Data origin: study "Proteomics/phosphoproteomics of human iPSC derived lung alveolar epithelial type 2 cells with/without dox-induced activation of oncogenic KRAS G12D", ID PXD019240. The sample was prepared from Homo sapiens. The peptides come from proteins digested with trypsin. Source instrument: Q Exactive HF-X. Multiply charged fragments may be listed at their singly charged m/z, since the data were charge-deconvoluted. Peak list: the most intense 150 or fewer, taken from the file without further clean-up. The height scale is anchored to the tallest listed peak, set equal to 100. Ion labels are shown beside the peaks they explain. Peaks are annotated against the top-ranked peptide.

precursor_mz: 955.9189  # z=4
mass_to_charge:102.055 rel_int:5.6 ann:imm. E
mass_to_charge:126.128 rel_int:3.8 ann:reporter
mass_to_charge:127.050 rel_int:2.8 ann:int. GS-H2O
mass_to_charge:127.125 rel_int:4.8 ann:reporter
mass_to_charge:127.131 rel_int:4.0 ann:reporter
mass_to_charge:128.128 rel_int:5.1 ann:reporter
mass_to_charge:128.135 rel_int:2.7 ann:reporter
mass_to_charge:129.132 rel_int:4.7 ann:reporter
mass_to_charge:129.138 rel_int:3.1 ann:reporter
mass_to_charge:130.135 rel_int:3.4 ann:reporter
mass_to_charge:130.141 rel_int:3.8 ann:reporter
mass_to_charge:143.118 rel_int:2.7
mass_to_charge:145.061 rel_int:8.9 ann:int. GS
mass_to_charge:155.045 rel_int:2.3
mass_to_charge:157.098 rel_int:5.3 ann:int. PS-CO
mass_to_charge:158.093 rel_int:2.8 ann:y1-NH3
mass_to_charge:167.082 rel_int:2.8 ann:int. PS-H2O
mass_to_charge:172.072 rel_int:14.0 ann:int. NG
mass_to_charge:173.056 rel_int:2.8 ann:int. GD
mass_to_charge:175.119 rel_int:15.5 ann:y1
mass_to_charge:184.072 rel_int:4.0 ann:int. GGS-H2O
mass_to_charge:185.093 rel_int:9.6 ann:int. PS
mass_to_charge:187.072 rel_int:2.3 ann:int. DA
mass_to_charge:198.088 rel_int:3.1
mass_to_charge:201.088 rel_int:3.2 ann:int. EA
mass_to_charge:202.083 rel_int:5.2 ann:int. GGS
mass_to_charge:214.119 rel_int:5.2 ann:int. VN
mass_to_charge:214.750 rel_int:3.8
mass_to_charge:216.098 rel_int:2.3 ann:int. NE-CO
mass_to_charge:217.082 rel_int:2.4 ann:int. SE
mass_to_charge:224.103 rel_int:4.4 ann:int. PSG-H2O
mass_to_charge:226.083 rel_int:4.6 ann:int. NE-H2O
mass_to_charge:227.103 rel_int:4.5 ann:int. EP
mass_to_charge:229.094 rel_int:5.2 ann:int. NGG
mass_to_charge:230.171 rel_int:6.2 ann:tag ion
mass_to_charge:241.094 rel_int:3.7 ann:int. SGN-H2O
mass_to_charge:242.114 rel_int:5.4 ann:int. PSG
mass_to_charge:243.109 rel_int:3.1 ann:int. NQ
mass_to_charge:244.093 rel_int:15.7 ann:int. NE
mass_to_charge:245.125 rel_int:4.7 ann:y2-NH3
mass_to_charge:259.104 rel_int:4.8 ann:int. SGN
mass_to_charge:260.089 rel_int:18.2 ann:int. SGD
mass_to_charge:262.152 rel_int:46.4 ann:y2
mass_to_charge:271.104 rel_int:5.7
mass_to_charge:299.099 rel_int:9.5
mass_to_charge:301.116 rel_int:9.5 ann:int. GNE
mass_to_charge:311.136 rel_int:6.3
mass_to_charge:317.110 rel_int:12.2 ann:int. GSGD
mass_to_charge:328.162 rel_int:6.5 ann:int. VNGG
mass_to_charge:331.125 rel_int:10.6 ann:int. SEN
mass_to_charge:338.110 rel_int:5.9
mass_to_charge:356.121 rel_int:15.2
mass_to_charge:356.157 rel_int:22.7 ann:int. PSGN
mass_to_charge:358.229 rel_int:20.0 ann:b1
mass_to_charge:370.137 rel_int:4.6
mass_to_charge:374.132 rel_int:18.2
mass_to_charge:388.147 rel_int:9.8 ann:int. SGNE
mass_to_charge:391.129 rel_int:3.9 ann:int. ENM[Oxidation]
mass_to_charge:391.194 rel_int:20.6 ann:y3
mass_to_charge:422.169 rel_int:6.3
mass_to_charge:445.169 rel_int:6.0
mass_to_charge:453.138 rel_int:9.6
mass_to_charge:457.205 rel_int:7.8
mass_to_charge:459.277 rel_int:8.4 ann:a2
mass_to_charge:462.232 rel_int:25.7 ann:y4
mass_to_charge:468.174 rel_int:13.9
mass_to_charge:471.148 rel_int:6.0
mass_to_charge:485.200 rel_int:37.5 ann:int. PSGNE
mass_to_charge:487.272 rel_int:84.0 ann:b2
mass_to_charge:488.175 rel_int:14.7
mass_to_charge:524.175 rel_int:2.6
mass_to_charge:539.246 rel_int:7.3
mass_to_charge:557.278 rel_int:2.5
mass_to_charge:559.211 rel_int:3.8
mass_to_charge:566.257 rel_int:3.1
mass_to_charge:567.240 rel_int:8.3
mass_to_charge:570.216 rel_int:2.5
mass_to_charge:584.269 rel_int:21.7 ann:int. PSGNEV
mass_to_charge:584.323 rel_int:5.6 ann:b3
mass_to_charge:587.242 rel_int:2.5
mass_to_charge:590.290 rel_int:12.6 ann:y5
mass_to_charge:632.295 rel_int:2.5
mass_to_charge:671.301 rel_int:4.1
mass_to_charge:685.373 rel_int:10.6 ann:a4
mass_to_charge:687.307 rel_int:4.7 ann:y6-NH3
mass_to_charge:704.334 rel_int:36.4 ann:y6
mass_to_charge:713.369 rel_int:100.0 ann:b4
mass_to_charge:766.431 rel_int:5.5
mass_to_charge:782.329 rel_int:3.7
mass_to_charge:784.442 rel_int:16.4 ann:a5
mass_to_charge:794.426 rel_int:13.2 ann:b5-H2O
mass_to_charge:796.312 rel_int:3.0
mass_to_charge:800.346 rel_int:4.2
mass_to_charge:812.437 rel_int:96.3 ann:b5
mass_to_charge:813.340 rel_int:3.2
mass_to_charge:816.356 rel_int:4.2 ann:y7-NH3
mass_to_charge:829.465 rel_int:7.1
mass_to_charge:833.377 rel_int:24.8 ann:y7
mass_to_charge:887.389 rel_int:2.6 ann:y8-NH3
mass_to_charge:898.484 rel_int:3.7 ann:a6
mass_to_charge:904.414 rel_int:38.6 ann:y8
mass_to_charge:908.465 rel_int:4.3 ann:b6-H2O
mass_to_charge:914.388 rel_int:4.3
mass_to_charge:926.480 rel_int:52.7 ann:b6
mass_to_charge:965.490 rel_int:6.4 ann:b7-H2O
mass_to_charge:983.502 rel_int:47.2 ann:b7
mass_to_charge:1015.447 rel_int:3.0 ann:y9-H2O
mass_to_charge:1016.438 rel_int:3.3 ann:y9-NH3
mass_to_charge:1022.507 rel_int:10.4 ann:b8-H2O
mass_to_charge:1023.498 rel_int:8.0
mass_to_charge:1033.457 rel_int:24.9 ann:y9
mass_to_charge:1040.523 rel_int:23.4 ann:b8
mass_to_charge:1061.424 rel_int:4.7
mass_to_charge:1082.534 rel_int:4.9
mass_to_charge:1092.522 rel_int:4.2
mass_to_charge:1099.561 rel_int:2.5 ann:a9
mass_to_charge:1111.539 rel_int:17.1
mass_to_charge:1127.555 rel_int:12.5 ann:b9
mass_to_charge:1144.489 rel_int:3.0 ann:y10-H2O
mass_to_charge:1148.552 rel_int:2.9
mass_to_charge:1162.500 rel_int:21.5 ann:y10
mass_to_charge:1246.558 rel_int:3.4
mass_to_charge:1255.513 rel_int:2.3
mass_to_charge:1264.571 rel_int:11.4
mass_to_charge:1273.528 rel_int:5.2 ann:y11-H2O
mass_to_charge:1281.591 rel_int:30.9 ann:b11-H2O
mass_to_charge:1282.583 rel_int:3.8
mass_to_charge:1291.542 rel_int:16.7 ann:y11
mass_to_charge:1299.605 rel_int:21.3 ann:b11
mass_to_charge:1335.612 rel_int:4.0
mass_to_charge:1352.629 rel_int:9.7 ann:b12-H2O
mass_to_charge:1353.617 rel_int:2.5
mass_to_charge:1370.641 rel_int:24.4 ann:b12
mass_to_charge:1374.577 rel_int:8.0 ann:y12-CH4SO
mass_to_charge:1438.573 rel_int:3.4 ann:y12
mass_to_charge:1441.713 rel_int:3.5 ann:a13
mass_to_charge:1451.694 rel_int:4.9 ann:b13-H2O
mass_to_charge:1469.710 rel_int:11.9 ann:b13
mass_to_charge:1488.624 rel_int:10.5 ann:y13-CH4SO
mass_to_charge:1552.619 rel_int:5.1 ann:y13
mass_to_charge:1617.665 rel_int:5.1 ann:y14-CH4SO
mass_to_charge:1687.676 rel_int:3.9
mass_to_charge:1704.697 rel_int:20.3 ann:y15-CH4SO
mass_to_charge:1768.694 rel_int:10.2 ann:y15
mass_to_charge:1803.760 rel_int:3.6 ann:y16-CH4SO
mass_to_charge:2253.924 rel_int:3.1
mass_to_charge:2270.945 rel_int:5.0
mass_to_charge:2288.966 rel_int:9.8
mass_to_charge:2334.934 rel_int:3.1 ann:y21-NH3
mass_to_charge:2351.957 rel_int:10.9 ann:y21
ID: [TMT6plex]-QEPEVNGGSGDAVPSGNEVSENM[Oxidation]EEEAENQAESR
Conf.: high, 99%
Modified residues: a TMT 6/10/11-plex tag on the N-terminus and oxidation on M23 | Calculated monoisotopic mass: 3819.6452 Da | Mass error: +0.3 ppm | Explained intensity: 82% | Source protein: Nuclear autoantigenic sperm protein (NASP, P49321) | Protein's organism: Homo sapiens | Order taken from the database: G10-D11, P14-V19, S20-E21